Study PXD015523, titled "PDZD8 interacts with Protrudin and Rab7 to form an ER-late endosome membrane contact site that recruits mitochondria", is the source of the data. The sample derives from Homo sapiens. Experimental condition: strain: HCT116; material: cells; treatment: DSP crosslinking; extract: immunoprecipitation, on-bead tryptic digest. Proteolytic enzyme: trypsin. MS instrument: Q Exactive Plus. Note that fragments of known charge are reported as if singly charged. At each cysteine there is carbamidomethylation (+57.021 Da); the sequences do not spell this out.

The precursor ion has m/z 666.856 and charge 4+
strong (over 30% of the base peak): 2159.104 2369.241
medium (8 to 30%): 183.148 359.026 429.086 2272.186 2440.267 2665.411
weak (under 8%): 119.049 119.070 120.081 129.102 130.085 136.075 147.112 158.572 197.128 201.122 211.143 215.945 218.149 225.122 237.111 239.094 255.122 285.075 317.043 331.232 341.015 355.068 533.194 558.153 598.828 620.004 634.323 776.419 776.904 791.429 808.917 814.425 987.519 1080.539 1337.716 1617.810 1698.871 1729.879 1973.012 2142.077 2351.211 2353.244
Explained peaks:
m/z 147.112: y1 +K
m/z 218.149: y2 +A
m/z 331.232: y3 +I
m/z 808.917: y14++
m/z 620.004: y16+++ +KL
m/z 1973.012: y17 +D
m/z 2159.104: y18 +W
m/z 2272.186: y19 +I
m/z 2369.241: y20 +P
m/z 2440.267: y21 +A
m/z 225.122: b2 +(pyro)-QL
m/z 129.102: y1-H2O
m/z 130.085: y1-NH3
m/z 201.122: y2-NH3
m/z 2142.077: y18-NH3
m/z 2351.211: y20-H2O
m/z 197.128: a2
m/z 183.148: internal PI-CO
m/z 211.143: internal PI
m/z 136.075: immonium Y
Leading candidate: (pyro)-QLAPIWDKLGETYKDHENIVIAK
Confidence in the match: confident
Modified residues: cyclisation to pyroglutamate on the N-terminus
Cleavages seen: 10 of 22
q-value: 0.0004
Measured neutral mass: 2663.395 Da
Order taken from the database: Q1-L2, K8-L9, G10-V20